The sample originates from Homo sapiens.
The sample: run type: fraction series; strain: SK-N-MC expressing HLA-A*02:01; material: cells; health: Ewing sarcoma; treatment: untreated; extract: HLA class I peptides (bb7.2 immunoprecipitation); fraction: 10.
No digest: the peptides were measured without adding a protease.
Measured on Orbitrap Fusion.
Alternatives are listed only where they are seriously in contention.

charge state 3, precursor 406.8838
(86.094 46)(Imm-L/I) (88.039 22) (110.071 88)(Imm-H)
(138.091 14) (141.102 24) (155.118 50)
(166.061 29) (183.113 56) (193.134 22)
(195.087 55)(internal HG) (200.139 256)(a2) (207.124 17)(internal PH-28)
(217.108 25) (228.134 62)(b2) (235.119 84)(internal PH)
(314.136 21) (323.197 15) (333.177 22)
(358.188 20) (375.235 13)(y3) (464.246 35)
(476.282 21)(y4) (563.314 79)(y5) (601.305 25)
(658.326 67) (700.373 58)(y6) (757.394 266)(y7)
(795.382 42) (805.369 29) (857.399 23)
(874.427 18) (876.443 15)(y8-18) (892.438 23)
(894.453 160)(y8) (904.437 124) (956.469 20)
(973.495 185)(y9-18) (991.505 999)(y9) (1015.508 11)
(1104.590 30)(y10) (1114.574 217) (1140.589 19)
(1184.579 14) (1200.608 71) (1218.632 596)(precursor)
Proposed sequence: NLPHGHSTTRV (confident, 99%)
PTMs: none; Precursor error: +2.5 ppm; Share of listed intensity explained: 74%; Bond coverage: 8 of 10; Measured neutral mass: 1217.630 Da